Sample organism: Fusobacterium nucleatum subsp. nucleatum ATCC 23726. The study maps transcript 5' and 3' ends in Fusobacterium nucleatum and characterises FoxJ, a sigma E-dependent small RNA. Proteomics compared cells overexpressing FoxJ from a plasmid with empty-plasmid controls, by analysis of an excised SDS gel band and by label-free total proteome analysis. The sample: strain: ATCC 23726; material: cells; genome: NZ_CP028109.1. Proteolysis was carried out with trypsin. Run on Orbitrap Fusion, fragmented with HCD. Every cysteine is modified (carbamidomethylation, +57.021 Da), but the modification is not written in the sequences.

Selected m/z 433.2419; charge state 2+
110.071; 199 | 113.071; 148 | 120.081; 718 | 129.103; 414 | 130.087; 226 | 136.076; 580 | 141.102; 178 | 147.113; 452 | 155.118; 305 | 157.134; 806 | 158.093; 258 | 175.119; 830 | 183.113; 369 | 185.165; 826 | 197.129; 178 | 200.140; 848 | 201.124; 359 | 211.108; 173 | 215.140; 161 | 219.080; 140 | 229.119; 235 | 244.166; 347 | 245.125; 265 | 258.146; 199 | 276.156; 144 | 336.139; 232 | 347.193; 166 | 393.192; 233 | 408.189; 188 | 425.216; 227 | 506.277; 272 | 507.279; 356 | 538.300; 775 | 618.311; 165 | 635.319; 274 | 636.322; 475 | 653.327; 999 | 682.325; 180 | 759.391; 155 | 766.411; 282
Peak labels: {"653.327": "y5", "175.119": "y1", "185.165": "a2", "538.300": "y4", "136.076": "imm(Y)", "766.411": "y6", "635.319": "y5-H2O", "245.125": "y2-NH3", "158.093": "y1-NH3", "425.216": "y3", "408.189": "y3-NH3"}
Possible peptides:
- VLDLYSR	secure
Modified residues: none; Formula: C39H64N10O12; Precursor mass error: -1.5 ppm; Matched intensity: 38%; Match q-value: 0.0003; Species: Fusobacterium nucleatum; Precursor neutral mass: 864.469 Da